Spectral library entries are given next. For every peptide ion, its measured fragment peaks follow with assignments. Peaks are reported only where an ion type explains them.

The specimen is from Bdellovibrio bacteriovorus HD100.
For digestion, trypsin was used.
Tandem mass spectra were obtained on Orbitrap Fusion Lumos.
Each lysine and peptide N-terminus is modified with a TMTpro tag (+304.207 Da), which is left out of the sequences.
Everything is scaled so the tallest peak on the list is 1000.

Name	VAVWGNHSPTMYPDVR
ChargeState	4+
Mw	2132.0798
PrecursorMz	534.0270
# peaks
peak(274.187, 1000) "y2";
peak(305.214, 205) "intact tag";
peak(376.286, 108) "a1";
peak(389.214, 154) "y3";
peak(404.283, 242) "b1";
peak(475.319, 476) "b2";
peak(486.266, 464) "y4";
peak(574.387, 230) "b3";
peak(578.315, 367) "b8++";
peak(668.359, 304) "b10-H2O++";
peak(677.364, 202) "b10++";
peak(760.462, 87) "b4";
peak(913.516, 202) "b6-H2O";
peak(931.529, 118) "b6";
peak(978.473, 117) "y8"
Est. probability: 0.99

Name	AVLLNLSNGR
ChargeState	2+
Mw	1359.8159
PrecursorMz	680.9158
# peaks
peak(232.139, 113) "y2";
peak(305.213, 259) "intact tag";
peak(329.155, 229) "y3-NH3";
peak(341.217, 98) "int LLN";
peak(346.182, 141) "y3";
peak(348.256, 241) "a1";
peak(376.251, 798) "b1";
peak(416.188, 105) "y4-NH3";
peak(433.214, 199) "y4";
peak(447.325, 91) "a2";
peak(475.319, 696) "b2";
peak(529.270, 86) "y5-NH3";
peak(546.297, 166) "y5";
peak(588.403, 1000) "b3";
peak(643.315, 194) "y6-NH3";
peak(660.341, 268) "y6";
peak(671.907, 273) "p-H2O++";
peak(672.402, 285) "p-NH3++";
peak(701.486, 559) "b4";
peak(773.422, 369) "y7";
peak(815.529, 791) "b5";
peak(886.507, 559) "y8";
peak(928.607, 166) "b6";
peak(985.573, 660) "y9";
peak(1015.644, 93) "b7"
Est. probability: 0.99